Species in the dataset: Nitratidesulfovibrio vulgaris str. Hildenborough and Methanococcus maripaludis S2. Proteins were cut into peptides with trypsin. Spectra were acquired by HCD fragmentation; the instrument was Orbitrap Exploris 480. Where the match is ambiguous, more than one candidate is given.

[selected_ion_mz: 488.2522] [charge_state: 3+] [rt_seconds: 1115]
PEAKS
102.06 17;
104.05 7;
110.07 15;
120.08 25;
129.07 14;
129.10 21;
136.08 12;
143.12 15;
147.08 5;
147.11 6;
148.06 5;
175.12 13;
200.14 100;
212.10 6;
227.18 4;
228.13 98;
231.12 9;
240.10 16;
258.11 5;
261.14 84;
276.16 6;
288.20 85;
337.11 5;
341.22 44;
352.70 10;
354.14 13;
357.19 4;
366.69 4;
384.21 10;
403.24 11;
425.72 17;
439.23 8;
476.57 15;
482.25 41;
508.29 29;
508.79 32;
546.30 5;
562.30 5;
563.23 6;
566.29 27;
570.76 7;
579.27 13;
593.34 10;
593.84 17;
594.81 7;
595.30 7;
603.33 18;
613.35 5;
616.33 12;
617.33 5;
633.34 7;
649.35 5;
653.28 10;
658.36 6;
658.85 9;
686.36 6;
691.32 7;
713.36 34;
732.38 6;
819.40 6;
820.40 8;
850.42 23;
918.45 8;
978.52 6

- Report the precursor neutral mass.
  With 1.00728 as the proton mass, (m/z − 1.00728) × 3 = 1461.735 Da.

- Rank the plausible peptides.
  1. EQNIKHFYDIR (almost certain)

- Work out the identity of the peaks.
  175.12 is y(1); 288.20 is y(2); 403.24 is y(3); 566.29 is y(4); 713.36 is y(5); 357.19 is y(5)²⁺; 850.42 is y(6); 425.72 is y(6)²⁺; 978.52 is y(7); 546.30 is y(8)²⁺; 603.33 is y(9)²⁺; 258.11 is b(2); 594.81 is y(9)-NH3²⁺; 658.85 is y(10)-NH3²⁺; 240.10 is b(2)-H2O; 354.14 is b(3)-H2O; 732.38 is b(6)-H2O; 366.69 is b(6)-H2O²⁺; 579.27 is b(9)-H2O²⁺; 102.06 is a(1); 482.25 is precursor-H2O³⁺; 563.23 is internal HFYD; 110.07 is immonium H; 120.08 is immonium F; 136.08 is immonium Y

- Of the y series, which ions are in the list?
  y1, y2, y3, y4, y5, y6, y7, y8 and y9.